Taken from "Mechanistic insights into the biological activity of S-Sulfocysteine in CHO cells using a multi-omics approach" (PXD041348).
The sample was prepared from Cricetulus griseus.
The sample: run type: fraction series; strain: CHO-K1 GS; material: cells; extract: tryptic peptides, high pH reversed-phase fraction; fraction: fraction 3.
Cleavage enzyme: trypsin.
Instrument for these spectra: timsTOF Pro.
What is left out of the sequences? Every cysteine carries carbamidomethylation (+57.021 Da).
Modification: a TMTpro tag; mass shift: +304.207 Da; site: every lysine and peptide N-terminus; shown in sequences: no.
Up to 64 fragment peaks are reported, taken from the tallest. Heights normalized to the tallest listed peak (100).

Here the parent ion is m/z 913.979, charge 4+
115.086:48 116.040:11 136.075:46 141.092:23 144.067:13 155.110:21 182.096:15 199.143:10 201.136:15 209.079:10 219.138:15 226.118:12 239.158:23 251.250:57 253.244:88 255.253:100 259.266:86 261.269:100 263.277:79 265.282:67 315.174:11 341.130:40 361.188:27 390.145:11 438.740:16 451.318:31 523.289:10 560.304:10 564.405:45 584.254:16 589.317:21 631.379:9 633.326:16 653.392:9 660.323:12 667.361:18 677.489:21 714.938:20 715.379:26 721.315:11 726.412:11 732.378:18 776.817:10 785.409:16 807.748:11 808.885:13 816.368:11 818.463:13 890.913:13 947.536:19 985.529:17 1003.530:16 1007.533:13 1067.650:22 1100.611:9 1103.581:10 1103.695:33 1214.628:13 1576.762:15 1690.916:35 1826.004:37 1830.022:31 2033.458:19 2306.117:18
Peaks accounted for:
451.318 y(1)
564.405 y(2)
677.489 y(3)
1103.695 y(7)
818.463 b(5)
1003.530 b(7)
1100.611 b(8)
1214.628 b(9)
1576.762 b(13)
1103.581 y(17)-H2O^2+
985.529 b(7)-H2O
136.075 imm Y
Likeliest peptide: LLDGDQGPNTGGM(+15.99)GAYCPTPQVPTDLLLK (confidence 0.90)
Modifications: oxidation on M13
Chemical formula: C147[13C]14H260N36[15N]4O51S2
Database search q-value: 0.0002
Order not shown by the fragments: L1-D5, Q6-G7, T10-M13, G14-V22, P23-L26